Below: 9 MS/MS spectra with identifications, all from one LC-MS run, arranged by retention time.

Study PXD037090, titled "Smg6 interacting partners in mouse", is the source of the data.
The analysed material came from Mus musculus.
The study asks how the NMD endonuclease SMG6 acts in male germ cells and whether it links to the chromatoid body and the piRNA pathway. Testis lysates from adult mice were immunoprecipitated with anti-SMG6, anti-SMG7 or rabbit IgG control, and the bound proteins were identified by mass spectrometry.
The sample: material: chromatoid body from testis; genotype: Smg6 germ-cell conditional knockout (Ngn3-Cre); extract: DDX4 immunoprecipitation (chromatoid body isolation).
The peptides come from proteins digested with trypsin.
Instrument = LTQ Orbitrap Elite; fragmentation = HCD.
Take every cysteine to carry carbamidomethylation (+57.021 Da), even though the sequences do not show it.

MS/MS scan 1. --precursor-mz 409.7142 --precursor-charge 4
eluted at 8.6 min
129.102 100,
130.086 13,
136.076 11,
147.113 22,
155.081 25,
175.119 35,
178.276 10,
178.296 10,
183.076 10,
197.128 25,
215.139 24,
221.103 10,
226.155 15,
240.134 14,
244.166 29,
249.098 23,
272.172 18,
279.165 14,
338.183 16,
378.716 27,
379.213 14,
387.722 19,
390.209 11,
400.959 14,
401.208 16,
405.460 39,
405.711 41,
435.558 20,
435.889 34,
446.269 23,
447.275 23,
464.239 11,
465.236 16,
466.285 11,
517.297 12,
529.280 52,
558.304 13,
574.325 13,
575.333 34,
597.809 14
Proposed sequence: EAIQHPADEKLQEK (0.90)
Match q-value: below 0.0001
Order not shown by the fragments: E1-Q4, P6-D8, E9-K10, L11-E13
Peaks accounted for: 147.113: y1 | 517.297: y4 | 387.722: y6^2+ | 529.280: y9^2+ | 597.809: y10^2+ | 129.102: y1-18 | 130.086: y1-17 | 378.716: y6-18^2+ | 379.213: y6-17^2+ | 183.076: b2-18 | 405.460: precursor-17^4+ | 405.711: precursor-17^4+ M+1

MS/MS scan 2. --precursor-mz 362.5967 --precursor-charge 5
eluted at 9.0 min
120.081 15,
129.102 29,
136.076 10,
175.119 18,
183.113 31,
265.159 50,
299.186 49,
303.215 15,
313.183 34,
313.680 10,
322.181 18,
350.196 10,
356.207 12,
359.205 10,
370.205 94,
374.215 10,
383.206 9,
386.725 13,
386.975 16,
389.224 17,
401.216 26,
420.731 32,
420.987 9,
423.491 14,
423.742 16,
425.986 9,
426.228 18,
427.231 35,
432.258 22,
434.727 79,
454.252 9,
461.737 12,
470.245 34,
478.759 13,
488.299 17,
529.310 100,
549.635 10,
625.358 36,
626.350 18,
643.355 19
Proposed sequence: LRAFHNEAQVNPERK (0.99)
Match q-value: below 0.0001
Order not shown by the fragments: L1-F4, Q9-V10, R14-K15
Peaks accounted for: 303.215: y2 | 432.258: y3 | 529.310: y4 | 265.159: y4^2+ | 643.355: y5 | 322.181: y5^2+ | 488.299: b4 | 625.358: b5 | 313.183: b5^2+ | 370.205: b6^2+ | 434.727: b7^2+ | 470.245: b8^2+ | 129.102: y1-18 | 427.231: y7-17^2+ | 461.737: b8-17^2+ | 383.206: internal PER | 120.081: imm(F)

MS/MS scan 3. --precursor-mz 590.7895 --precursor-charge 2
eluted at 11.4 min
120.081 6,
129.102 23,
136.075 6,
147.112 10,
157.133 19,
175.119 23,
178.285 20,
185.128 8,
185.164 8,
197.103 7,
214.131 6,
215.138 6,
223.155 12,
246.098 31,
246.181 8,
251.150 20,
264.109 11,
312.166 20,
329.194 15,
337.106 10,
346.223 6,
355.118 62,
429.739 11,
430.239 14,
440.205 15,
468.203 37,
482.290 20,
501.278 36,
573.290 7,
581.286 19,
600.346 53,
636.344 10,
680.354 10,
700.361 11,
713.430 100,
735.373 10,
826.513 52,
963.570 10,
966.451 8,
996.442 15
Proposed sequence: ALTCCTVEVK (0.90)
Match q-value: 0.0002
Order not shown by the fragments: A1-L2, T3-C4, C5-E8
Peaks accounted for: 147.112: y1 | 246.181: y2 | 735.373: y6 | 996.442: y8 | 185.128: b2 | 129.102: y1-18 | 157.133: a2
Apparently also in the isolation window: GCHLLVATPGR, charge 2, m/z 590.82; its peaks: 175.119: y1 | 329.194: y3 | 355.118: b3 | 430.239: y4 | 468.203: b4 | 501.278: y5 | 581.286: b5 | 600.346: y6 | 680.354: b6 | 713.430: y7 | 826.513: y8 | 963.570: y9

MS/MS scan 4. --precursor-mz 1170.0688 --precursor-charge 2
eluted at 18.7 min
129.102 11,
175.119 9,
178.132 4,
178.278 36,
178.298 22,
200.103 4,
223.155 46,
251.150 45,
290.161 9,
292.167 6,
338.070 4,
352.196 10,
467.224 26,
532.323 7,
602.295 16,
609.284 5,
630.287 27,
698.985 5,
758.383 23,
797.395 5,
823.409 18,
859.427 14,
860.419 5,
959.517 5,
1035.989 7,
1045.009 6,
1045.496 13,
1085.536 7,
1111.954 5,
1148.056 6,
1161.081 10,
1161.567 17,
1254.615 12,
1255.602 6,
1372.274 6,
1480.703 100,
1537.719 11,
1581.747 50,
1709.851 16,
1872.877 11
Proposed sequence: HITDYKTPESTCSLSSPFLR (0.90)
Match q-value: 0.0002
Order not shown by the fragments: H1-I2, P8-E9, S10-S16, P17-L19
Peaks accounted for: 175.119: y1 | 532.323: y4 | 1254.615: y11 | 1480.703: y13 | 1581.747: y14 | 1709.851: y15 | 251.150: b2 | 352.196: b3 | 467.224: b4 | 630.287: b5 | 758.383: b6 | 859.427: b7 | 1035.989: y18-18^2+ | 1255.602: b11-18 | 223.155: a2 | 602.295: a5 | 1161.567: precursor-17^2+ | 292.167: internal YK

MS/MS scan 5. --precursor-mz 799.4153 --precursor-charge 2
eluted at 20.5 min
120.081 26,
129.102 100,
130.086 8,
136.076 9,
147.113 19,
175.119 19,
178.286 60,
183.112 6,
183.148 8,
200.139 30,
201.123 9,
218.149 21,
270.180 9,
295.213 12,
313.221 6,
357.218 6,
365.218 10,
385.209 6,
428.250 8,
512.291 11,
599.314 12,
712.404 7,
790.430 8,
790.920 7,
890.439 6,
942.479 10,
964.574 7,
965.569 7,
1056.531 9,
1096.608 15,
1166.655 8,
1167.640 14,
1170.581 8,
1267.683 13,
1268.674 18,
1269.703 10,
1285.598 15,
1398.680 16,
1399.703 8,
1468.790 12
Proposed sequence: AKLDNNTELSFFAK (0.99)
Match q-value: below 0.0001
Order not shown by the fragments: A1-K2, T7-E8
Peaks accounted for: 147.113: y1 | 218.149: y2 | 365.218: y3 | 512.291: y4 | 599.314: y5 | 712.404: y6 | 942.479: y8 | 1056.531: y9 | 1170.581: y10 | 1285.598: y11 | 1398.680: y12 | 200.139: b2 | 313.221: b3 | 428.250: b4 | 129.102: y1-18 | 130.086: y1-17 | 201.123: y2-17 | 183.112: b2-17 | 295.213: b3-18 | 120.081: imm(F)

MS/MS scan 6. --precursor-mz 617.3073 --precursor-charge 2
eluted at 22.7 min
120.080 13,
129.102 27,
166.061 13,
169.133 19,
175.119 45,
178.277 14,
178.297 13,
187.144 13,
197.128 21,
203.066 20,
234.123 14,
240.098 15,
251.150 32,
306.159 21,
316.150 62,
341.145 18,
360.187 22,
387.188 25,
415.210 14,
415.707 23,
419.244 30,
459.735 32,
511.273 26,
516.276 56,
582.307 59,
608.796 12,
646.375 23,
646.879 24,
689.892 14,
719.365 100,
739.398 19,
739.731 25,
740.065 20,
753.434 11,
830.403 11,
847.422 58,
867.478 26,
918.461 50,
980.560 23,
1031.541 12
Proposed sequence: DSLPSSSREQK (0.85)
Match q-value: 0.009
Order not shown by the fragments: D1-S2, P4-R8, E9-K11
Peaks accounted for: 918.461: y8 | 459.735: y8^2+ | 1031.541: y9 | 516.276: y9^2+ | 203.066: b2 | 316.150: b3 | 830.403: b8 | 415.707: b8^2+ | 129.102: y1-18 | 387.188: y3-17 | 608.796: precursor-17^2+

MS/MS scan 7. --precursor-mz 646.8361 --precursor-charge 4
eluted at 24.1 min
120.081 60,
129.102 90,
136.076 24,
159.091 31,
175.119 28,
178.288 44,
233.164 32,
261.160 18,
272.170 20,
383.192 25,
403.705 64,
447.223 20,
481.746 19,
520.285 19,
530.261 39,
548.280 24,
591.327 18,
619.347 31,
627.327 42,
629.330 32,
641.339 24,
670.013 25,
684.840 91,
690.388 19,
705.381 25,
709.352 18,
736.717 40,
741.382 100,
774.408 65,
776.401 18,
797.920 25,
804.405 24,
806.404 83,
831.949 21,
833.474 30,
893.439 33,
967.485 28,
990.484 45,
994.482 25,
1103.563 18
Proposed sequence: VFVHYTGWLLDGTKFDSSLDRK (0.90)
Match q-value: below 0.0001
Order not shown by the fragments: V1-G7, G12-K14, F15-D16, S17-K22
Peaks accounted for: 705.381: y6 | 967.485: y8 | 627.327: y11^2+ | 684.840: y12^2+ | 741.382: y13^2+ | 797.920: y14^2+ | 804.405: b7 | 990.484: b8 | 1103.563: b9 | 129.102: y1-18 | 120.081: imm(F) | 136.076: imm(Y) | 159.091: imm(W)

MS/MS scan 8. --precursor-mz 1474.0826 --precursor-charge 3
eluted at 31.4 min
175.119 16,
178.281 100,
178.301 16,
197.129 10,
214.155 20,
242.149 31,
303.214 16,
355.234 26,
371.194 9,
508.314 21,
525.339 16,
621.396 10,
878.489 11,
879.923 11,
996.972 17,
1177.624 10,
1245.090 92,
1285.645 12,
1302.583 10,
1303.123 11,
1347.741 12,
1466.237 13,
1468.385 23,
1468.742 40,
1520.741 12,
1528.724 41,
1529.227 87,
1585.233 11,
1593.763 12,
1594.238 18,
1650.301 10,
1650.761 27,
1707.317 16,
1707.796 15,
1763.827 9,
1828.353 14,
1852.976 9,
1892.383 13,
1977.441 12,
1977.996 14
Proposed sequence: QILLGIQELLNEPNIQDPAQAEAYTIYCQNRVEYEKR (0.90)
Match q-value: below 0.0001
Order not shown by the fragments: Q1-I2, L4-G5, I6-E12, P13-D17, P18-E22, A23-Y24, T25-E35
Peaks accounted for: 175.119: y1 | 303.214: y2 | 879.923: y13^2+ | 996.972: y15^2+ | 1245.090: y20^2+ | 1528.724: y25^2+ | 242.149: b2 | 355.234: b3 | 525.339: b5 | 508.314: b5-17 | 621.396: b6-17 | 878.489: b8-17 | 1347.741: b12-17 | 214.155: a2 | 1468.385: precursor-17^3+ | 371.194: internal IQE | 1529.227: y25^2+ M+1

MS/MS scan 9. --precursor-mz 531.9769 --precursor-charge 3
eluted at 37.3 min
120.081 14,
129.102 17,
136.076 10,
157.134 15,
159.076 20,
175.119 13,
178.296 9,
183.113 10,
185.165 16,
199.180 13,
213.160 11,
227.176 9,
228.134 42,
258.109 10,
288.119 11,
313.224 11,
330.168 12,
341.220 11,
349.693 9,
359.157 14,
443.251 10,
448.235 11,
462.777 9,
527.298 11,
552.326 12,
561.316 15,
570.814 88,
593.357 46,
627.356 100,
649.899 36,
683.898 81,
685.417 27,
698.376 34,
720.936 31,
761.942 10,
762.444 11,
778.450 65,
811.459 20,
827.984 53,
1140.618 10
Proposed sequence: AGVLLSEILHLLCR (0.99)
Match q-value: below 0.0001
Order not shown by the fragments: G2-V3, L12-C13
Peaks accounted for: 175.119: y1 | 448.235: y3 | 561.316: y4 | 698.376: y5 | 349.693: y5^2+ | 811.459: y6 | 462.777: y7^2+ | 527.298: y8^2+ | 1140.618: y9 | 570.814: y9^2+ | 627.356: y10^2+ | 683.898: y11^2+ | 761.942: y13^2+ | 228.134: b3 | 341.220: b4 | 313.224: a4 | 185.165: internal VL-28 | 199.180: internal LL-28 | 213.160: internal VL | 227.176: internal LL | 330.168: internal LSE | 443.251: internal LLSE | 762.444: y13^2+ M+1